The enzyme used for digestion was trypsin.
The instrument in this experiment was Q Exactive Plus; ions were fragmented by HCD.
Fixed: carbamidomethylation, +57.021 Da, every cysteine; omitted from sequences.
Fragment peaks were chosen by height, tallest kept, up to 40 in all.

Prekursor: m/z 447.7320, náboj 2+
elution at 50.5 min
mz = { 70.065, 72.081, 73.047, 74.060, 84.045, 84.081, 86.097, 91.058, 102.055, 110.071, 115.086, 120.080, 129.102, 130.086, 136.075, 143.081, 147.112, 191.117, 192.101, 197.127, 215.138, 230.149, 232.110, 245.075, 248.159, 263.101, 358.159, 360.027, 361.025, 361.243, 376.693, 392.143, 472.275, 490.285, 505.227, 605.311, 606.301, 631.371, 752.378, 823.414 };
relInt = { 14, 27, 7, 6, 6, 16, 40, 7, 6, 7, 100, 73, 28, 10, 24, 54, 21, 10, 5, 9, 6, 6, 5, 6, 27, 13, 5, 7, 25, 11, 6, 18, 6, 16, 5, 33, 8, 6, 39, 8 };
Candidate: AAFDELTK
Match confidence: confident
Modified residues: none
Precursor error: -0.0 ppm
Matched intensity: 79%
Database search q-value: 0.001
Neutral mass: 893.449 Da
Residues the ladder does not order: none
Annotated peaks:
Imm-T: 74.060
Imm-E-H2O: 84.045
Imm-K-NH3: 84.081
Imm-L/I: 86.097
Imm-E: 102.055
a2: 115.086
Imm-F: 120.080
y1-H2O: 129.102
y1-NH3: 130.086
b2: 143.081
y1: 147.112
LT-H2O internal: 197.127
LT internal: 215.138
y2-H2O: 230.149
DE internal: 245.075
y2: 248.159
FD internal: 263.101
DEL internal: 358.159
y3: 361.243
y6++: 376.693
FDE internal: 392.143
y4-H2O: 472.275
y4: 490.285
FDEL internal: 505.227
y5: 605.311
y6: 752.378
y7: 823.414